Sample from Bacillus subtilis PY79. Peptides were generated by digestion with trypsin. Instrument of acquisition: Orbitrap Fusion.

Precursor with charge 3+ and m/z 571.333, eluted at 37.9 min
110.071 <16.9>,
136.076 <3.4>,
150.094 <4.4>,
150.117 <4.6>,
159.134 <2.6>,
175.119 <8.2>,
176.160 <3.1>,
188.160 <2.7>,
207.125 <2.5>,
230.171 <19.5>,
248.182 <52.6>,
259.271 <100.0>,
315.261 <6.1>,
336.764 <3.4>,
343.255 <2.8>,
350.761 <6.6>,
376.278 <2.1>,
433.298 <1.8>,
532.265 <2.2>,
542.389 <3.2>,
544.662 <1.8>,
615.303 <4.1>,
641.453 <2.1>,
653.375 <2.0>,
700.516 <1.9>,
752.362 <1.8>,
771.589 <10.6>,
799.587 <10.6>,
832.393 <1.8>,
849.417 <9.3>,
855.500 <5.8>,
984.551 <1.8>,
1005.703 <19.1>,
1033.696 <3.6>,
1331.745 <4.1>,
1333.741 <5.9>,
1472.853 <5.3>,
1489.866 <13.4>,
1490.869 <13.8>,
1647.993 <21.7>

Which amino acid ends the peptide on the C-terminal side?
Arginine, i.e. R.

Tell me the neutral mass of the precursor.
1710.977 Da = 3 × (m/z − 1.00728).

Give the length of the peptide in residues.
The peptide has 10 residues.

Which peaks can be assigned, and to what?
110.071 imm(H), 175.119 y1, 230.171 cleaved tag, 315.261 a1, 343.255 b1, 350.761 b2^2, 532.265 y4, 615.303 y5-64, 700.516 b2, 752.362 y6-64, 771.589 a3, 799.587 b3, 849.417 y7-64, 1005.703 a5, 1033.696 b5

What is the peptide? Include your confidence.
[+229.1629]-LK[+229.1629]VPHM[+15.9949]GWNR
Probability correct: 99%
Other candidates: -

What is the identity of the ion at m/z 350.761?
Peak at m/z 350.761, assigned b2^2: the first 2 residues (LK), charge 2+.

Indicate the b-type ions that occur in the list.
b1, b2, b3 and b5.

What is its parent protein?
Imidazole glycerol phosphate synthase subunit HisH (hisH, O34565), residues 118 to 127.

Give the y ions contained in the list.
y1 and y4.